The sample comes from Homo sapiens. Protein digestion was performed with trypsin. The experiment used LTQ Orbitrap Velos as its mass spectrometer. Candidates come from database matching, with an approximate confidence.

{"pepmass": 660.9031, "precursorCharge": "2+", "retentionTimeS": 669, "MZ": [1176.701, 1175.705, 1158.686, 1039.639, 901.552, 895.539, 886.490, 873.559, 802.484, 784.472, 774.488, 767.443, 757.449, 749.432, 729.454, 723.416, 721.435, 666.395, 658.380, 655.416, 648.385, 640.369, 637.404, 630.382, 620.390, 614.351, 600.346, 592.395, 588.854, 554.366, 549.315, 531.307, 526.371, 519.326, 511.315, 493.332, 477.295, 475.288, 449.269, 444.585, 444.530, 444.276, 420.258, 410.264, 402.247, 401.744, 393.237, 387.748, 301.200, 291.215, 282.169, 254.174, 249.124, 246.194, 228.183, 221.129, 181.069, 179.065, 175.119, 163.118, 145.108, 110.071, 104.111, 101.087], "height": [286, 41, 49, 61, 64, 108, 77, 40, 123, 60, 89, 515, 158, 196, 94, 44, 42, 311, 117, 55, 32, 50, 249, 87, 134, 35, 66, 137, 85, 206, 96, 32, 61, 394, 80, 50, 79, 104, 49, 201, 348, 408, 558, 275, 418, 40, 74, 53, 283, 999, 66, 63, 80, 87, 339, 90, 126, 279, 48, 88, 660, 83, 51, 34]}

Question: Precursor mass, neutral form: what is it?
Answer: (m/z − 1.00728) × 2 = 1319.792 Da.

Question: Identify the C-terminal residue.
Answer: Lysine [K].

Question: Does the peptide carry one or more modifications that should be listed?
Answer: Yes, the peptide bears an iTRAQ 4-plex tag on the N-terminus, an iTRAQ 4-plex tag on K2 and an iTRAQ 4-plex tag on K7.

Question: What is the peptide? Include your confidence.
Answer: (+144.10)-HK(+144.10)TFVEK(+144.10) - 0.99

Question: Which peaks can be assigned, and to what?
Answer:
  110.07 immonium H
  145.11 whole tag
  221.13 internal-TF-CO
  249.12 internal-TF
  254.17 a1
  282.17 b1
  291.22 y1
  401.74 b4^2
  402.25 y2-H2O
  420.26 y2
  511.32 y6-H2O^2
  519.33 y3
  526.37 a2
  554.37 b2
  620.39 internal-K(+144.10)TFV
  637.40 b3-H2O
  648.39 y4-H2O
  655.42 b3
  666.40 y4
  749.43 y5-H2O
  767.44 y5
  774.49 a4
  784.47 b4-H2O
  802.48 b4
  873.56 a5
  901.55 b5
  1039.64 y6

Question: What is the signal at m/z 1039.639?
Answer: mz=1039.639; ion=y6; description=the last 6 residues (KTFVEK), charge 1+

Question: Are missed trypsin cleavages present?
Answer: Missed sites: 1, after K2.

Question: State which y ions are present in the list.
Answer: y1, y2, y3, y4, y5 and y6.

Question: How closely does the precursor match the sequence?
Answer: Calc. m/z 660.9036, error -0.8 ppm.